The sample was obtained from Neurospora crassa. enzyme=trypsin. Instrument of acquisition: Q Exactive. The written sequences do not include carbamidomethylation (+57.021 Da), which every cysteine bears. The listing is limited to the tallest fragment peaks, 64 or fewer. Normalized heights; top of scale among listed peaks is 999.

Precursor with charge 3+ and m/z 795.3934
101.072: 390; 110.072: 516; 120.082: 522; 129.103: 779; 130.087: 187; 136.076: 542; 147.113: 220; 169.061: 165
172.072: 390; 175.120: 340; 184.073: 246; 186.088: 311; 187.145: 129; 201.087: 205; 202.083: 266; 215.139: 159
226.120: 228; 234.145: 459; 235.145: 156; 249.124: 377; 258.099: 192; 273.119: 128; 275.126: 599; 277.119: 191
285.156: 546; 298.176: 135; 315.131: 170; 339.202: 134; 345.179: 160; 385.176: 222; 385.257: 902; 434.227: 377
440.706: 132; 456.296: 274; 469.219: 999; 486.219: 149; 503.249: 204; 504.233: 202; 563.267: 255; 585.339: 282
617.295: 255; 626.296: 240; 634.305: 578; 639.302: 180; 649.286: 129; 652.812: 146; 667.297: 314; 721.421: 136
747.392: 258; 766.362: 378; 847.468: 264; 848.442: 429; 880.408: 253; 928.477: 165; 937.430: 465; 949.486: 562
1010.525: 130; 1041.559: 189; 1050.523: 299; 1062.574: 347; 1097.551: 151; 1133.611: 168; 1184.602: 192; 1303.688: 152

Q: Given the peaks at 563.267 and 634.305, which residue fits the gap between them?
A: Subtraction gives 71.038, which matches the residue mass of alanine (A) (71.037).

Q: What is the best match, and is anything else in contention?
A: HHQTYVNGLNSALTTIAEAESK, 0.90

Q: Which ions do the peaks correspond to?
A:
ion	m/z
y1	147.113
y2	234.145
y4	434.227
y5	563.267
y6	634.305
y7	747.392
y8	848.442
y9	949.486
y10	1062.574
y11	1133.611
b2	275.126
b4	504.233
b5	667.297
b6	766.362
b7	880.408
b7^2+	440.706
b8	937.430
b8^2+	469.219
b9	1050.523
b11^2+	626.296
y1-H2O	129.103
y1-NH3	130.087
y3-H2O	345.179
b3-H2O	385.176
b4-H2O	486.219
b5-H2O	649.286
b11-H2O^2+	617.295
b12-H2O^2+	652.812
a5	639.302
internal NG	172.072
internal NS-H2O	184.073
internal LT-CO	187.145
internal AE	201.087
internal NS	202.083
internal LT	215.139
internal NSA	273.119
internal NGL	285.156
imm Q	101.072
imm H	110.072
imm Y	136.076

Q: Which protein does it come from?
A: Superoxide dismutase (NCU09560, V5IKH7), residues 89 to 110.